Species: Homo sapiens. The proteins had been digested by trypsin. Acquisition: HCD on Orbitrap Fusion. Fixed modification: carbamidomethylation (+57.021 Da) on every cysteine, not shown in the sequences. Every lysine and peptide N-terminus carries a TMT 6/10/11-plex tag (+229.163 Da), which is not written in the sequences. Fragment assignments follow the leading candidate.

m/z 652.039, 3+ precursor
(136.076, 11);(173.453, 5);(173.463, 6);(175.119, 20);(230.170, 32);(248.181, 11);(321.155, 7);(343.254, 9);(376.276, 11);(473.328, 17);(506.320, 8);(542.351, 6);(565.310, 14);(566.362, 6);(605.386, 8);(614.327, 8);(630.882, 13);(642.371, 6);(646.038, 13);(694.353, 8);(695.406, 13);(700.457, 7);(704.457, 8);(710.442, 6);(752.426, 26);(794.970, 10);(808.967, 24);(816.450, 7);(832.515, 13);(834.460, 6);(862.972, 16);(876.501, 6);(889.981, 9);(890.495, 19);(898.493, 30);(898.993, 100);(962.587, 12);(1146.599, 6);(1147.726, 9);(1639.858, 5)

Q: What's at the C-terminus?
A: R (arginine).

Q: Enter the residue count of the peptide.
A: 14 residues.

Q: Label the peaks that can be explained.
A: {"y1 +R": 175.119, "y5": 565.310, "y6 +E": 694.353, "y13²⁺": 834.460, "b7²⁺": 566.362, "b8²⁺ +E": 630.882, "b9²⁺ +E": 695.406, "b11²⁺ +GG": 752.426, "b12²⁺ +L": 808.967, "b13²⁺ +Y": 890.495, "y2-NH3": 321.155, "prec-H2O³⁺": 646.038, "immonium Y": 136.076, "cleaved tag": 230.170}

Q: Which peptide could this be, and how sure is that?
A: GSLSSLKEEGGLYR
How sure: 99%

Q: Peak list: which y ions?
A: y1, y5, y6 and y13.

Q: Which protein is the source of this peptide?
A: Protein misato homolog 1 (MSTO1, Q9BUK6), residues 74 to 87.